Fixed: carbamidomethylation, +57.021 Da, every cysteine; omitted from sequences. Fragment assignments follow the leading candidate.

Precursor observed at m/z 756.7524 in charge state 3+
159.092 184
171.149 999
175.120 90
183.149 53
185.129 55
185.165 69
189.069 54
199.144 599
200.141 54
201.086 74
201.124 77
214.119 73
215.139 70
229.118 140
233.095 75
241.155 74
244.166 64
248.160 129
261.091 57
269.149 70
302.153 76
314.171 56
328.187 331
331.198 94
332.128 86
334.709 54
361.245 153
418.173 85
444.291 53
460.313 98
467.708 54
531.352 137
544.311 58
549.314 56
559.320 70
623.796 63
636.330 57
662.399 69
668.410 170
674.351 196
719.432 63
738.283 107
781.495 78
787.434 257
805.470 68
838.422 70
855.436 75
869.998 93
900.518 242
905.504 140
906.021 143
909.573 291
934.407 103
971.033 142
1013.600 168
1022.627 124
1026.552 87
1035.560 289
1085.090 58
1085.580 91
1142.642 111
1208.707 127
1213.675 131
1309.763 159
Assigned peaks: y2 (248.160); y3 (361.245); y4 (460.313); y5 (531.352); y6 (668.410); y6++ (334.709); y7 (781.495); y10 (1022.627); y11 (1208.707); y12 (1309.763); y13++ (719.432); y15++ (805.470); y16++ (869.998); y17++ (905.504); y18++ (971.033); y19++ (1035.560); y20++ (1085.090); b2 (199.144); b3 (328.187); y19-H2O++ (1026.552); a2 (171.149); int AL (185.129); int AK (200.141); int AE (201.086); int VE-CO (201.124); int LT (215.139); int VE (229.118); int EM-CO (233.095); int EM (261.091); int EMA (332.128); Imm-W (159.092)
Ranking:
#1 VVEMAETAKTWLGALHAVLTK 99%
Formula: C103H170N26O29S; Calculated mass: 2267.2348 Da; Share of listed intensity explained: 60%; Backbone bonds with an ion: 16 of 20; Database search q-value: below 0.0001; Protein: arsenite-transporting ATPase (MXAN_4041, Q1D553); Residues: 497-517; Taxon: Myxococcus xanthus; Neutral mass: 2267.235 Da; Order not shown by the fragments: T7-A8, L12-A14, T20-K21

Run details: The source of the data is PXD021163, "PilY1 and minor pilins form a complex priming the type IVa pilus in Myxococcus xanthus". Derived from Myxococcus xanthus DK 1622. Sample conditions: strain: DK1622 derivative. The peptides result from digestion with trypsin. Tandem mass spectra were obtained on Q Exactive.